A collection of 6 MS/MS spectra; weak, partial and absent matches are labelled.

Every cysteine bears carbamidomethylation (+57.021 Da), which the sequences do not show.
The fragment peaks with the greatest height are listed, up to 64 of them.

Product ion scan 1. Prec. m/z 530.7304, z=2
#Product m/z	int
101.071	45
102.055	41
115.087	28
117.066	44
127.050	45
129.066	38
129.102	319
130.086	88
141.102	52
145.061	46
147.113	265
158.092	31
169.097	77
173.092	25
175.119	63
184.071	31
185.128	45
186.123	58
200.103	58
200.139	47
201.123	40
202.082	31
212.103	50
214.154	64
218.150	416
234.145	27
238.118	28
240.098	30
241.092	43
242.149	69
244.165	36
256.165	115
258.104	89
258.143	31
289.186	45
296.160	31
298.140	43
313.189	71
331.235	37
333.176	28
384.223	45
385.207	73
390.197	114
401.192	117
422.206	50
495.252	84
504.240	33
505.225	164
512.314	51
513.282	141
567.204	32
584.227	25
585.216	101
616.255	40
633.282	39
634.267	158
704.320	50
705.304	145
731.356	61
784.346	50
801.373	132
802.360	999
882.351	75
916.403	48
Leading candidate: GSNPAEN[+0.9840]GDAK - firm
Explained peaks: 102.055 immonium E, 117.066 a2, 127.050 b2-H2O, 129.102 y1-H2O, 130.086 y1-NH3, 141.102 int(PA-CO), 145.061 b2, 147.113 y1, 169.097 int(PA), 184.071 int(SN-H2O), 200.139 y2-H2O, 201.123 y2-NH3, 202.082 int(SN), 212.103 int(NP), 218.150 y2, 241.092 b3-H2O, 298.140 int(PAE), 333.176 y3, 390.197 y4, 505.225 y5, 585.216 int(PAEN[+0.9840]GD), 616.255 y6-H2O, 634.267 y6, 705.304 y7, 784.346 y8-H2O, 802.360 y8, 916.403 y9

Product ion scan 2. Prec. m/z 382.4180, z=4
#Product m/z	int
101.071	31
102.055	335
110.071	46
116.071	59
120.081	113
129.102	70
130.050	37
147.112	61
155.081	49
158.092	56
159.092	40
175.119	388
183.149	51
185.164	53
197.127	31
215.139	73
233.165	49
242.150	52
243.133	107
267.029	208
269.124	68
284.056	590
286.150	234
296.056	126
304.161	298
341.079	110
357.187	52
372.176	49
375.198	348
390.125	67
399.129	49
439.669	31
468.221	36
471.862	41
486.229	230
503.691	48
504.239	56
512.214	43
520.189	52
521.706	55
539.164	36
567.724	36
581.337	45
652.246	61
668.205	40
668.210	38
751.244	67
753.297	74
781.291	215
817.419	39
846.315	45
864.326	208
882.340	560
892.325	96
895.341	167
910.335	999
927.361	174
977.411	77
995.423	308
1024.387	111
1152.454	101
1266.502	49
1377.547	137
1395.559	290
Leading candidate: IEELEEELEAER, carrying a calcium ion in place of two protons (+37.947 Da) at an undetermined site - tentative / IEELEEEIEAER with a calcium ion in place of two protons (+37.947 Da); the site is not settled - tentative
Explained peaks, assuming the first: 102.055 immonium E, 158.092 y1-NH3, 175.119 y1, 215.139 a2, 243.133 b2, 286.150 y2-H2O, 304.161 y2, 357.187 y3-H2O, 372.176 b3, 375.198 y3, 486.229 y4-H2O, 504.239 y4, 521.706 y8 2+, 539.164 int(EELE[+37.9469]), 652.246 b5, 753.297 a6, 781.291 b6, 882.340 a7, 892.325 b7-H2O, 910.335 b7, 1024.387 y8-H2O, 1152.454 b9, 1266.502 y10-H2O, 1395.559 y11-H2O

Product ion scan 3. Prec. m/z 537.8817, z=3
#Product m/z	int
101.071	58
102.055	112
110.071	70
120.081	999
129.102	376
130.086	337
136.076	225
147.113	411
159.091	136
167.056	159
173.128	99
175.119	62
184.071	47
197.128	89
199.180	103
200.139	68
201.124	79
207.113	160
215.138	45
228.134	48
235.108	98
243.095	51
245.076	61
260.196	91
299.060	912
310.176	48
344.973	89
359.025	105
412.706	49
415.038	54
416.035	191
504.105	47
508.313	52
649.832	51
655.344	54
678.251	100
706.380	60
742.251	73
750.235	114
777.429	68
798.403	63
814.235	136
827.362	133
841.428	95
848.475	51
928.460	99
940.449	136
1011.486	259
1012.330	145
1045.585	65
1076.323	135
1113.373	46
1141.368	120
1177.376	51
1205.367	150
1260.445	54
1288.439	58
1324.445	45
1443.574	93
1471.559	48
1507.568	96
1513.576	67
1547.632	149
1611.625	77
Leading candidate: NNDGM[+15.9949]LDFDEFLK, carrying a calcium ion in place of two protons (+37.947 Da) at an undetermined site - tentative
Explained peaks: 102.055 immonium E, 120.081 immonium F, 129.102 y1-H2O, 130.086 y1-NH3, 147.113 y1, 260.196 y2, 750.235 b7-CH4SO, 798.403 y6, 814.235 b7, 1012.330 b9-CH4SO, 1076.323 b9, 1141.368 b10-CH4SO, 1177.376 a10, 1205.367 b10, 1288.439 b11-CH4SO, 1611.625 parent

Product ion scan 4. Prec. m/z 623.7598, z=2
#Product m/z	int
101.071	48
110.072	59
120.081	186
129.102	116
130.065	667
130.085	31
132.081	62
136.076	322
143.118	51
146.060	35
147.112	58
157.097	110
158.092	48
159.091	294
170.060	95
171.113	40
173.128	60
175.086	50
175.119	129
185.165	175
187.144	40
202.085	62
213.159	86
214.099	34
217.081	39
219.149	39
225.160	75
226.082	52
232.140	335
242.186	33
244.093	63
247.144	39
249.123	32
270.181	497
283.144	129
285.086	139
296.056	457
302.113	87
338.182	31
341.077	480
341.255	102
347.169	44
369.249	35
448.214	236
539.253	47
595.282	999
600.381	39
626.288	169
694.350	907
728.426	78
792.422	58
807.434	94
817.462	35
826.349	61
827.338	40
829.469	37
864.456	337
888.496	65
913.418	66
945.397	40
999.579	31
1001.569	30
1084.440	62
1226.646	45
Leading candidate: WDTW[+31.9898]SNSYR - tentative
Explained peaks: 136.076 immonium Y, 158.092 y1-NH3, 159.091 immonium W, 175.119 y1, 302.113 b2, 338.182 y2, 539.253 y4, 626.288 y5, 826.349 y6-H2O, 945.397 y7

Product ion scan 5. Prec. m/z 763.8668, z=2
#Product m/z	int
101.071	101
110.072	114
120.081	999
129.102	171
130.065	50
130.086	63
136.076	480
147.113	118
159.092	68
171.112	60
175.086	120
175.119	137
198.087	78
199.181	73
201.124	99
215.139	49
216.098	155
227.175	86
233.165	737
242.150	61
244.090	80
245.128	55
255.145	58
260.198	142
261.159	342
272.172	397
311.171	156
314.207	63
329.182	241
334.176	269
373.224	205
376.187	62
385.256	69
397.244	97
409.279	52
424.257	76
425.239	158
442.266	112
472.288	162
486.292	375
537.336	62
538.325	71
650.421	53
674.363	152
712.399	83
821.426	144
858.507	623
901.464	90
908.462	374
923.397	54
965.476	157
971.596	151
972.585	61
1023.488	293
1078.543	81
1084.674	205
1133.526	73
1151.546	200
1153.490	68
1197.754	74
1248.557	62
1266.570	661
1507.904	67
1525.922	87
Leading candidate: FLDQDSFW[+15.9949]SLPR - good
Explained peaks: 101.071 immonium Q, 120.081 immonium F, 159.092 immonium W, 175.119 y1, 201.124 int(SL), 216.098 int(DQ-CO), 233.165 a2, 244.090 int(DQ), 255.145 y2-NH3, 261.159 b2, 272.172 y2, 376.187 b3, 385.256 y3, 472.288 y4, 674.363 y5, 821.426 y6, 908.462 y7, 1023.488 y8, 1133.526 y9-H2O, 1151.546 y9, 1248.557 y10-H2O, 1266.570 y10

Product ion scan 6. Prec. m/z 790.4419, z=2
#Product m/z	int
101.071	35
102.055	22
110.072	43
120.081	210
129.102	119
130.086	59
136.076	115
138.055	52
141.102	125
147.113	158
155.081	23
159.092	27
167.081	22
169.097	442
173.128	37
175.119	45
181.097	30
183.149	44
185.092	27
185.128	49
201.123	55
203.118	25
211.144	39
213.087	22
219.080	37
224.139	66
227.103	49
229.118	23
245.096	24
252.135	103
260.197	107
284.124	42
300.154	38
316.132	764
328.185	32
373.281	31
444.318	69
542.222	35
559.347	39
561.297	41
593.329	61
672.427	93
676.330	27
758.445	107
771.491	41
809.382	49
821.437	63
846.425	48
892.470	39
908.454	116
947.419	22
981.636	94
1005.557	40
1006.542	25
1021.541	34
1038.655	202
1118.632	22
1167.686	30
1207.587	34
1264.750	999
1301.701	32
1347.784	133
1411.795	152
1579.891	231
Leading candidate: PAM[+15.9949]PEGPLVLDALLK - firm
Explained peaks: 102.055 immonium E, 129.102 y1-H2O, 130.086 y1-NH3, 141.102 a2, 147.113 y1, 155.081 int(GP), 169.097 b2, 183.149 int(PL-CO), 185.128 int(AL), 201.123 int(LD-CO), 211.144 int(PL), 219.080 int(AM[+15.9949]), 227.103 int(PE), 229.118 int(LD), 245.096 int(M[+15.9949]P), 252.135 b3-CH4SO, 260.197 y2, 284.124 int(PEG), 300.154 int(LDA), 316.132 b3, 328.185 int(VLD), 373.281 y3, 444.318 y4, 542.222 b5, 559.347 y5, 593.329 int(PEGPLV), 672.427 y6, 758.445 parent-CH4SO 2+, 771.491 y7, 809.382 b8, 908.454 b9, 981.636 y9, 1021.541 b10, 1038.655 y10, 1167.686 y11, 1207.587 b12, 1264.750 y12, 1347.784 y13-CH4SO, 1411.795 y13

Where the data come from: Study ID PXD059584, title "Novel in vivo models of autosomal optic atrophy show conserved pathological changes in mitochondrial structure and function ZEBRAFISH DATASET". Biological source: Danio rerio. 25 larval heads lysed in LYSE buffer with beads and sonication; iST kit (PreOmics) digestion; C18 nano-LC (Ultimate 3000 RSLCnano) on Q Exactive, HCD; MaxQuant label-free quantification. The proteins had been digested by trypsin. Mass spectrometer: Q Exactive. Where isotope peaks gave a fragment's charge, it was converted to its singly charged m/z.